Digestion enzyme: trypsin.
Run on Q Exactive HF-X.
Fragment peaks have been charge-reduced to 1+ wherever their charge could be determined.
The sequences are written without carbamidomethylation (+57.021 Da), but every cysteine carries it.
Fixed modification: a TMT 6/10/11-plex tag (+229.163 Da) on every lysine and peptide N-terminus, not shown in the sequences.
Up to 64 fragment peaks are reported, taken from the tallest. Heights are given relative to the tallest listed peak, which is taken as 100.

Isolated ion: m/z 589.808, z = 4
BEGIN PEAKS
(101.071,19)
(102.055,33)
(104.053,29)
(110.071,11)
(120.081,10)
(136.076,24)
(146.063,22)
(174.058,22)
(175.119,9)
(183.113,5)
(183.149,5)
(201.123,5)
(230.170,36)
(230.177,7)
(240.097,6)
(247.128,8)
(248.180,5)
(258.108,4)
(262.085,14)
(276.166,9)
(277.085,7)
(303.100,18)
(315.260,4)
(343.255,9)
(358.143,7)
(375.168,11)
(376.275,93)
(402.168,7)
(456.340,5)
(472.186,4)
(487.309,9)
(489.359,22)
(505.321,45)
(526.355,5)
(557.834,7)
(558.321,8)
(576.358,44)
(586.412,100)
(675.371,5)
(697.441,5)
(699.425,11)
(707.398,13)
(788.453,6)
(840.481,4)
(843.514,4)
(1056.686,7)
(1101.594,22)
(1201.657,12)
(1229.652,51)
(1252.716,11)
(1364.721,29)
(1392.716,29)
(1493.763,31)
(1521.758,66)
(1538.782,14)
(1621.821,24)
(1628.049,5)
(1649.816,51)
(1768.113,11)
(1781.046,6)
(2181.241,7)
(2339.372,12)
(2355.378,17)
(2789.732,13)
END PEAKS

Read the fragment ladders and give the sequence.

Precursor m/z 589.808, charge 4+, neutral mass 2355.203 Da.

y ions, from the C-terminus, starting at water plus a proton (19.018):
y1 376.275: +357.257 = K(+229.16)
y2 505.321: +129.046 = E
y3 576.358: +71.037 = A
y4 707.398: +131.040 = M
From the last y ion to the intact peptide (MH+): 1648.81 = a gap, left open

The b ions, taken from the N-terminus, build up from a proton (1.007):
b1 343.255: +342.248 = L/I with the terminal +229.16
b2 456.340: +113.085 = L/I
b4 699.425: +243.085 = a gap consistent with D + Q, or E + N, or G + W
b? 1101.594: +402.169 = a gap, left open
b? 1229.652: +128.058 = Q
b? 1392.716: +163.064 = Y
b? 1521.758: +129.042 = E
b? 1649.816: +128.058 = Q

The steps fix LL{243.085}{402.169}QYEQMAEK, where a mass stands for residues that they leave open. Any L could be I.

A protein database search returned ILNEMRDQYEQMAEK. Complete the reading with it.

Gap 243.085 -> NE (243.086)
Gap 402.169 -> MRD (402.169)
Whole peptide: calculated 2355.197 Da, measured 2355.203.

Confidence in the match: 99%
Assignments: Q immonium 101.07, E immonium 102.06, M immonium 104.05, Y immonium 136.08, whole tag 230.17, internal-EQ-H2O 240.10, internal-EQ 258.11, a1 315.26, b1 343.26, y1 376.28, b2 456.34, y2-H2O 487.31, y2 505.32, y3 576.36, b4 699.43, y4 707.40, b7 1101.59, a8 1201.66, b8 1229.65, a9 1364.72, b9 1392.72, a10 1493.76, b10 1521.76, a11 1621.82, b11 1649.82